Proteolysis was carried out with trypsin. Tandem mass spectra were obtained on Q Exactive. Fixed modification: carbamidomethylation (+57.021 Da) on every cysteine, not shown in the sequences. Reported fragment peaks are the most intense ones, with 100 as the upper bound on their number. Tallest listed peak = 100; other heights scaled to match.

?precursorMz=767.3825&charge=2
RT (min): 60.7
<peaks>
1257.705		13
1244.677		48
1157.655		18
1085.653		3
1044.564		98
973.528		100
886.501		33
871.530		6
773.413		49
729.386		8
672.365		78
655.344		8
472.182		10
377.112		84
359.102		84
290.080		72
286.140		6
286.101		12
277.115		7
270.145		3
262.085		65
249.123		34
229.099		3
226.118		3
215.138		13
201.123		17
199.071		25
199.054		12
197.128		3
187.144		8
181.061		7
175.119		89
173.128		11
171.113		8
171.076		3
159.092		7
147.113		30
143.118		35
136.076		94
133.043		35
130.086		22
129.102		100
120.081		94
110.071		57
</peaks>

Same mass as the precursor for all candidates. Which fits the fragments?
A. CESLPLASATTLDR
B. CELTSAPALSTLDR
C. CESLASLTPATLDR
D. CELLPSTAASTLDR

Answer: C

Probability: 0.99
Annotation: a1 (133.043), int SL-CO (173.128), y1 (175.119), int LT-CO (187.144), int LT-H2O (197.128), int SL (201.123), int LT (215.138), a2 (262.085), int TPA (270.145), b2 (290.080), b3-H2O (359.102), b3 (377.112), b4-H2O (472.182), y6-NH3 (655.344), y6 (672.365), y7 (773.413), y8 (886.501), y9 (973.528), y10 (1044.564), y11 (1157.655), y12 (1244.677)